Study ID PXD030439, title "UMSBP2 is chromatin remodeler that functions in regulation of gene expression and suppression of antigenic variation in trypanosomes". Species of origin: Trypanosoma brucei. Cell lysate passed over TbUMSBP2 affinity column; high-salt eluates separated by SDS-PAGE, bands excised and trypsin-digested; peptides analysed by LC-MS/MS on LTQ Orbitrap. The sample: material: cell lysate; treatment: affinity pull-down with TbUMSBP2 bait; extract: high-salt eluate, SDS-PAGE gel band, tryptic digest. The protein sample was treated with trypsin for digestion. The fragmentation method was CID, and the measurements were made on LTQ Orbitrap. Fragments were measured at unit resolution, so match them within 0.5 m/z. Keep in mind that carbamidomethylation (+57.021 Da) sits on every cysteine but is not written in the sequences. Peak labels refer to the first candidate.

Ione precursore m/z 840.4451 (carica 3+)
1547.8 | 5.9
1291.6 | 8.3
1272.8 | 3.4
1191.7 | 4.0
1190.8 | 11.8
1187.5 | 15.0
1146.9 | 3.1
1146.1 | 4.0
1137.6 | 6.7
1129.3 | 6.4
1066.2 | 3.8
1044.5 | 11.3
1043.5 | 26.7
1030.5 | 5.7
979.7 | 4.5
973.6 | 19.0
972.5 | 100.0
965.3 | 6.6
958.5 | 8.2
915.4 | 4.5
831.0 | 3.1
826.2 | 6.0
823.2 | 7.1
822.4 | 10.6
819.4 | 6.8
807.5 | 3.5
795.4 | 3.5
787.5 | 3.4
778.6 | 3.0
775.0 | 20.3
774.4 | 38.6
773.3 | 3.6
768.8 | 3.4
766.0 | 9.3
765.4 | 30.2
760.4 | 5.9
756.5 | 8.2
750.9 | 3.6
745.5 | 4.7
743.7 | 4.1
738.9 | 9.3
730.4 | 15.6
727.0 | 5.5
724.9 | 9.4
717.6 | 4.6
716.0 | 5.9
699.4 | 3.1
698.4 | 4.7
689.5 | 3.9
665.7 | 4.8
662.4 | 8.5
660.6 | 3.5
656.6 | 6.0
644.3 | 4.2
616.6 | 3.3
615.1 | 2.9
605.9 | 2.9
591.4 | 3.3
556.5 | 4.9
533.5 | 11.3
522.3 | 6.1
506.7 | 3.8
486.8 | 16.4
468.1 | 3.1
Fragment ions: 591.4 y5, 972.5 y9, 486.8 y9++, 1043.5 y10 +A, 522.3 y10++, 1190.8 y11 +F, 1291.6 y12 +T, 745.5 y14++ +VV, 1146.1 y22++, 1030.5 b10, 738.9 b14++, 1547.8 b15 +A, 774.4 b15++, 1066.2 b21++, 1187.5 b23++ +E(+14.02)V, 822.4 y16-H2O++, 765.4 b15-H2O++, 730.4 b14-NH3++ or b14-H2O++, 973.6 y9 isotope, 1044.5 y10 isotope, 1191.7 y11 isotope
Matches:
* VETGVM(+15.99)KPGDVVTFAPANVTTE(+14.02)VK | probable, 85%
Modifications: oxidation on M6 and methylation on E22 | Elemental formula: C111H183N27O37S | Monoisotopic mass: 2518.2989 Da | Matched intensity: 60% | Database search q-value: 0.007 | Neutral mass: 2518.313 Da | Order taken from the database: V1-E2, T3-D10, P16-V19, E22-V23